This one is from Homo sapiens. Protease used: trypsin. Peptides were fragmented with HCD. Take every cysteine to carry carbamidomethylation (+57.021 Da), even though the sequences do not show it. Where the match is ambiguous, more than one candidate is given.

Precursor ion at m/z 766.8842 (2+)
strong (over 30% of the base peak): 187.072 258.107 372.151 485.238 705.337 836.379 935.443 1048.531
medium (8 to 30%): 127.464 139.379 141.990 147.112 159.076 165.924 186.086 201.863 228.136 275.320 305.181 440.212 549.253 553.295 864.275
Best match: DAANILVMGVEN[+0.9840]SAK
Posterior probability: 99%
PTMs: deamidation on N12 | Molecular formula: C64H109N17O24S | Calculated mass: 1531.7552 Da | Error: -0.9 ppm | Matched intensity: 86% | Bonds covered: 10 of 14 | Protein match: Required for meiotic nuclear division protein 1 homolog (RMND1, Q9NWS8) | Protein positions: 205-219 | Organism: Homo sapiens | Order not shown by the fragments: D1-A2, G9-V10, E11-N12, S13-A14
Ions assigned: y1 147.112 | y3 305.181 | y5 549.253 | y7 705.337 | y8 836.379 | y9 935.443 | y10 1048.531 | b2 187.072 | b3 258.107 | b4 372.151 | b5 485.238 | a2 159.076 | int(AN) 186.086 | int(NI) 228.136